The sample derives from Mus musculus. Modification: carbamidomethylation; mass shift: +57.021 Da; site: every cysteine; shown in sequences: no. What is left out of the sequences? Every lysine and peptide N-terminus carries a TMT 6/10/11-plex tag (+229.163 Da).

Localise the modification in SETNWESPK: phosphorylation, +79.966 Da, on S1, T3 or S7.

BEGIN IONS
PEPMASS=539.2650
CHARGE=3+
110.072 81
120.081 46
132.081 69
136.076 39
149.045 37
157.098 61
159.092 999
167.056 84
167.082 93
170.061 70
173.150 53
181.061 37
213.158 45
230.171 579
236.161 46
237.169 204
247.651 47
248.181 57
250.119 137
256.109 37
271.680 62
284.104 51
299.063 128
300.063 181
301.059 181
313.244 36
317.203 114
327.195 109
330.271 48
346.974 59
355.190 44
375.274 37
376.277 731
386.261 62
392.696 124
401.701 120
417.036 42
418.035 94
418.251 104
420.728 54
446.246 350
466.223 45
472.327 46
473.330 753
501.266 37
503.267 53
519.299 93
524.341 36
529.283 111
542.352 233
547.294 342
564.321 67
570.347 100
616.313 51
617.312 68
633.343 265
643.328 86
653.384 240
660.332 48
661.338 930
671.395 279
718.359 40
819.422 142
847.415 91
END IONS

Checked against b(3) at 547.294, b(4) at 661.338 and b(5) at 847.415: S7 fits, no fit for T3. Ion evidence (b(2) at 446.246, b(3) at 547.294 and b(4) at 661.338) fits S7, not S1. The answer is S7, corresponding to SETNWES(ph)PK.

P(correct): 0.99
Annotated peaks: 376.28 (y(1)); 473.33 (y(2)); 237.17 (y(2)²⁺); 317.20 (b(1)); 446.25 (b(2)); 547.29 (b(3)); 661.34 (b(4)); 847.42 (b(5)); 542.35 (y(3)-H3PO4); 271.68 (y(3)-H3PO4²⁺); 671.40 (y(4)-H3PO4); 529.28 (b(3)-H2O); 643.33 (b(4)-H2O); 418.25 (a(2)); 519.30 (a(3)); 633.34 (a(4)); 819.42 (a(5)); 159.09 (immonium W); 230.17 (intact tag)